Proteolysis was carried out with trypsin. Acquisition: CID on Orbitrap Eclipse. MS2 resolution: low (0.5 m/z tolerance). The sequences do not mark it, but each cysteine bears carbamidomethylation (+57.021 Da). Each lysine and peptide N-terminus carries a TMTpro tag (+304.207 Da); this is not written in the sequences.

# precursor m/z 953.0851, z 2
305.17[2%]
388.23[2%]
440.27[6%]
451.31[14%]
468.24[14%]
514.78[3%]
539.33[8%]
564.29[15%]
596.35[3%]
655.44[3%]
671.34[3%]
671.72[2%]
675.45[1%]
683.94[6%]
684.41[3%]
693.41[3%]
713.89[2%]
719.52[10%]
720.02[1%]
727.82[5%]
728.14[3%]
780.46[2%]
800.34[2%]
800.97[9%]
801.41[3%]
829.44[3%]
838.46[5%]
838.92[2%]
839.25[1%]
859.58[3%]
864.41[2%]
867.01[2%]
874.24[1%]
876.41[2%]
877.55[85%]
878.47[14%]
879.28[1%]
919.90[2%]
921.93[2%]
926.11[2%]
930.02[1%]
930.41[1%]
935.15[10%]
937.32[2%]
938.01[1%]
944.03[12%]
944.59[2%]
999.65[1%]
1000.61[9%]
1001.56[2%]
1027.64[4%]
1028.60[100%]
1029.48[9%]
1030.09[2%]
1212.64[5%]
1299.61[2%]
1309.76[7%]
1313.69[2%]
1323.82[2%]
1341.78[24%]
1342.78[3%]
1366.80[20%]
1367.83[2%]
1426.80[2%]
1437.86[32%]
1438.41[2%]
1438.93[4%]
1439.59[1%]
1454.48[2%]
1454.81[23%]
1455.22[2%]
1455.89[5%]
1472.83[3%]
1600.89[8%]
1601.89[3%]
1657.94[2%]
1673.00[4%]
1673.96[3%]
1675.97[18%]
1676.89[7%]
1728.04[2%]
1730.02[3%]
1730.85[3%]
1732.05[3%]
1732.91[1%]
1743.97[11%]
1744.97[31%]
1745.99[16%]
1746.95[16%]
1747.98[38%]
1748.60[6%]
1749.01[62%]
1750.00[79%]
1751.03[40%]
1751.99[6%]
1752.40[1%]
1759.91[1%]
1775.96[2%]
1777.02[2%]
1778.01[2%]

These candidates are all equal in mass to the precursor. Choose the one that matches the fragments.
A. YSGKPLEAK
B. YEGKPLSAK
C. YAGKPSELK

YAGKPSELK, candidate C.

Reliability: 99%
Fragment annotation:
  451.31 y1 +K
  564.29 y2 +L
  693.41 y3 +E
  877.55 y5 +PS
  1309.76 y6 +K
  655.44 y6 2+
  1366.80 y7 +G
  683.94 y7 2+
  1437.86 y8 +A
  719.52 y8 2+
  468.24 b1 +Y
  539.33 b2 +A
  596.35 b3 +G
  1028.60 b4 +K
  514.78 b4 2+
  1212.64 b6 +PS
  1341.78 b7 +E
  671.34 b7 2+
  1454.81 b8 +L
  859.58 y5-H2O
  440.27 a1
  1000.61 a4
  1426.80 a8
  944.03 p-H2O 2+
  878.47 y5 iso1
  1029.48 b4 iso1
  1342.78 b7 iso1
  1367.83 y7 iso1